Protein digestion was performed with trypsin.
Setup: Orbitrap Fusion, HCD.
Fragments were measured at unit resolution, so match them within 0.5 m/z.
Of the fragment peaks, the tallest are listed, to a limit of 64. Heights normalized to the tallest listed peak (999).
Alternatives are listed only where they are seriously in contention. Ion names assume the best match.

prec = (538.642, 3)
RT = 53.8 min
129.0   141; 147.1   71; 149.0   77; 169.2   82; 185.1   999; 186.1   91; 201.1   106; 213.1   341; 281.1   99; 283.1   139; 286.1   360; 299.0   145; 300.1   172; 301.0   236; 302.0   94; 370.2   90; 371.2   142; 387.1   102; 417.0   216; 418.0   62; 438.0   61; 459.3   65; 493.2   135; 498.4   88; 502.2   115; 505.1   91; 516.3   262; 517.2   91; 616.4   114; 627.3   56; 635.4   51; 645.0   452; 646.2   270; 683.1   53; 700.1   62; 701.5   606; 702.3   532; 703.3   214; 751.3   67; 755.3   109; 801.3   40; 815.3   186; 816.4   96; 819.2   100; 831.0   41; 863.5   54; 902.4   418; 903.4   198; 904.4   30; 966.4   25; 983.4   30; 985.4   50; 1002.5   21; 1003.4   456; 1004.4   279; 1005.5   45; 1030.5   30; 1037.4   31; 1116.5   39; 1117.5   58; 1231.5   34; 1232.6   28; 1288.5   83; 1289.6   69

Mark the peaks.
185.1 (a2), 701.5 (y14^2), 702.3 (y7), 1003.4 (y10), 645.0 (y13^2), 902.4 (y9), 213.1 (b2), 1004.4 (y10+i), 516.3 (y5), 703.3 (y7+i), 903.4 (y9+i), 815.3 (y8), 493.2 (y10-H2O^2), 502.2 (y10^2), 616.4 (y12^2), 816.4 (y8+i), 517.2 (y5+i), 1288.5 (y13), 147.1 (y1), 1289.6 (y13+i), 751.3 (y15^2), 459.3 (y4), 985.4 (y10-H2O), 1116.5 (y11), 1231.5 (y12), 1232.6 (y12+i)

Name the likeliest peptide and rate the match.
LVIGDITSLGEGPSKK
Est. probability: 0.99
Other candidates: -

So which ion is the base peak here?
The signal at m/z 185.1 is annotated a2: the first 2 residues (LV), charge 1+, minus CO.

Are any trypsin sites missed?
Count: 1. Location: after K15.

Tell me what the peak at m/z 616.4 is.
m/z 616.4 corresponds to y12^2, i.e. the last 12 residues (DITSLGEGPSKK), charge 2+.